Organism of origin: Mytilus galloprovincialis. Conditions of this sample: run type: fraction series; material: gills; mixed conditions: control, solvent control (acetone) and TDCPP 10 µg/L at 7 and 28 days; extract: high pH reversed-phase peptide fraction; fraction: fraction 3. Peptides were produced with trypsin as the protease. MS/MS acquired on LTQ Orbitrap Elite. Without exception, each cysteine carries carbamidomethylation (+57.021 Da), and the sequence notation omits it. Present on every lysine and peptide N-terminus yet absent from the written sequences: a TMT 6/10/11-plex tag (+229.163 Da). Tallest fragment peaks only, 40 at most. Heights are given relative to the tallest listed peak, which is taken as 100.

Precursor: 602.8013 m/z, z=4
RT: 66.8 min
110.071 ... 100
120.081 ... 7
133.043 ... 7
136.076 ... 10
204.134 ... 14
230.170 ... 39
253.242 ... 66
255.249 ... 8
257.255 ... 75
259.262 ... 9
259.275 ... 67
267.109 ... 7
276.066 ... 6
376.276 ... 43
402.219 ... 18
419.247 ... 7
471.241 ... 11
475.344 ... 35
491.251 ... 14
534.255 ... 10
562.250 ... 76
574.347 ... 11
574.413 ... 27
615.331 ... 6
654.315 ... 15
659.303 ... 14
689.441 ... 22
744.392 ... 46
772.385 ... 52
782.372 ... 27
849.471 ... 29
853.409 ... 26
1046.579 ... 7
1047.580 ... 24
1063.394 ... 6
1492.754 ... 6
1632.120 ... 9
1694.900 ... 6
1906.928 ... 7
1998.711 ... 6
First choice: GDCPIHEAAQGGHCDVVK
Confidence in the match: very high
PTMs: only the fixed ones; Formula: C95[13C]8H164N28[15N]2O32S2; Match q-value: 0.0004; Taxon: Mytilus galloprovincialis; Measured neutral mass: 2407.176 Da; Stretches of unproven order: G1-D2, H6-H13
Ions assigned:
110.071 ... 100 imm(H)
120.081 ... 7 ?
133.043 ... 7 imm(C(cam))
136.076 ... 10 ?
204.134 ... 14 ?
230.170 ... 39 intact tag
253.242 ... 66 ?
255.249 ... 8 ?
257.255 ... 75 ?
259.262 ... 9 ?
259.275 ... 67 ?
267.109 ... 7 internal HE
276.066 ... 6 internal DC
376.276 ... 43 y1+
402.219 ... 18 b2+
419.247 ... 7 ?
471.241 ... 11 ?
475.344 ... 35 y2+
491.251 ... 14 ?
534.255 ... 10 a3+
562.250 ... 76 b3+
574.347 ... 11 ?
574.413 ... 27 y3+
615.331 ... 6 ?
654.315 ... 15 ?
659.303 ... 14 b4+
689.441 ... 22 y4+
744.392 ... 46 a5+
772.385 ... 52 b5+
782.372 ... 27 ?
849.471 ... 29 y5+
853.409 ... 26 ?
1046.579 ... 7 ?
1047.580 ... 24 ?
1063.394 ... 6 ?
1492.754 ... 6 ?
1632.120 ... 9 ?
1694.900 ... 6 ?
1906.928 ... 7 ?
1998.711 ... 6 ?